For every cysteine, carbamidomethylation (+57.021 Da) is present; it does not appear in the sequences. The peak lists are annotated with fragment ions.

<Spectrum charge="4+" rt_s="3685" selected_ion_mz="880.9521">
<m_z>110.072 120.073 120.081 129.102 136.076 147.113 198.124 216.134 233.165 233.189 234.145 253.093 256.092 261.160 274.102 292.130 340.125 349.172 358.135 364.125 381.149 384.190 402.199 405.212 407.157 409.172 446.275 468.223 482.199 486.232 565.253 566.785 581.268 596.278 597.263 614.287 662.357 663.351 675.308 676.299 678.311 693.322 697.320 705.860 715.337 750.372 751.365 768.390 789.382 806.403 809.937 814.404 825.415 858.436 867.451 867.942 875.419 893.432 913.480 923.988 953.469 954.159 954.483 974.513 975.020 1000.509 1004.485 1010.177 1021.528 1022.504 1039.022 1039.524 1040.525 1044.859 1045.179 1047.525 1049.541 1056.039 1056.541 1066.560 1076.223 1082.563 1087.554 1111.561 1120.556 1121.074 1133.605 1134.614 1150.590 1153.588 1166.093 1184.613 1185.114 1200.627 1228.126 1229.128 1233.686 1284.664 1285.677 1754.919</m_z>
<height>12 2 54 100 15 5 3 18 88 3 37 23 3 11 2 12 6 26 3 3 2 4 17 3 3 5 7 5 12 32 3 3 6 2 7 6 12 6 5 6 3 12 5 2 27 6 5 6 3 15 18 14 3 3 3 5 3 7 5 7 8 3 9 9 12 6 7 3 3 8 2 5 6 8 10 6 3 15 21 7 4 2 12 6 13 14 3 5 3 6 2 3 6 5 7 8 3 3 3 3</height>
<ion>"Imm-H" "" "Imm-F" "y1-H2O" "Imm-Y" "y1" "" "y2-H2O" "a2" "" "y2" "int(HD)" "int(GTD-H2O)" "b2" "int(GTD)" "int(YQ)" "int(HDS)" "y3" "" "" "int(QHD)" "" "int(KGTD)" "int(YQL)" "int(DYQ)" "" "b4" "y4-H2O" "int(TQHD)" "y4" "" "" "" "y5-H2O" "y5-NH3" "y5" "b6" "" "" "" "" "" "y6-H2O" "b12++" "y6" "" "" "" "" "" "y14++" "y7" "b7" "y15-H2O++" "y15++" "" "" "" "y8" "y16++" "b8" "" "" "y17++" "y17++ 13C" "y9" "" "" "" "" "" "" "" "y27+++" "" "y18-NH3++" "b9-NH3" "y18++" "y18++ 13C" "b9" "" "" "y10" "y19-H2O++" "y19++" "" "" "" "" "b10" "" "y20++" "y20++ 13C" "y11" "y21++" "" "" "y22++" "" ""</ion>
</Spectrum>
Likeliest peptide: FIKGTDYQLSKEYTLDVYRLSSVVTQHDSK [high, 99%]
Formula: C158H246N40O51 | Mass error: -2.6 ppm | Bond coverage: 25 of 29 | Species: Homo sapiens | Neutral mass: 3519.779 Da | Residues the ladder does not order: F1-I2, T5-D6, V17-R19

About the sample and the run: Taxon: Homo sapiens. Cleaved with trypsin. Fragmentation | HCD.